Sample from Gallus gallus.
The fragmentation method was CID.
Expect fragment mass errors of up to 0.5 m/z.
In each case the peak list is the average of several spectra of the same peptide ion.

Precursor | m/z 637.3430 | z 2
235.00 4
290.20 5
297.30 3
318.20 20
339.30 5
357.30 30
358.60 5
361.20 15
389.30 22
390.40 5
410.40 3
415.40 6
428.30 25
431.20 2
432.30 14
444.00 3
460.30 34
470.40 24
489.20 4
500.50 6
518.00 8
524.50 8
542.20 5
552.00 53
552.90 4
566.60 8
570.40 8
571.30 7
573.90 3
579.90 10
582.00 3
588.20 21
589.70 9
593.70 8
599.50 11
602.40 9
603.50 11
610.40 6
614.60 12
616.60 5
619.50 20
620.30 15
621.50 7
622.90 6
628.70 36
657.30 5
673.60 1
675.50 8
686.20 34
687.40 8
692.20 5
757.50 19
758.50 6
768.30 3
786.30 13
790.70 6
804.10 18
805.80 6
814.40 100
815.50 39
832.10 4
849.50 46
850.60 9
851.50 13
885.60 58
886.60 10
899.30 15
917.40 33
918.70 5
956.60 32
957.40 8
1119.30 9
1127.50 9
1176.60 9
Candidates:
1. PGYAAGASELPLK 0.99
Modifications: none | Theoretical neutral mass: 1272.6714 Da | Backbone bonds with an ion: 10 of 12 | Protein match: Vitellogenin-1 (VTG1, P87498) | Position in protein: 501-513 | Organism: Gallus gallus | Order taken from the database: G2-Y3, P11-L12
What each peak is:
814.40 y8
885.60 y9
815.50 y8 iso1
628.70 prec-H2O 2+
460.30 b5
917.40 b10
956.60 y10
357.30 y3
470.40 y4
389.30 b4
588.20 b7
318.20 b3
757.50 y7
361.20 a4
432.30 a5
786.30 b9-H2O
599.50 y5
579.90 y12-H2O 2+
886.60 y9 iso1
1127.50 b12
1176.60 y12
675.50 b8
570.40 b7-H2O
957.40 y10 iso1
758.50 y7 iso1
339.30 y3-H2O
290.20 a3
657.30 b8-H2O
390.40 b4 iso1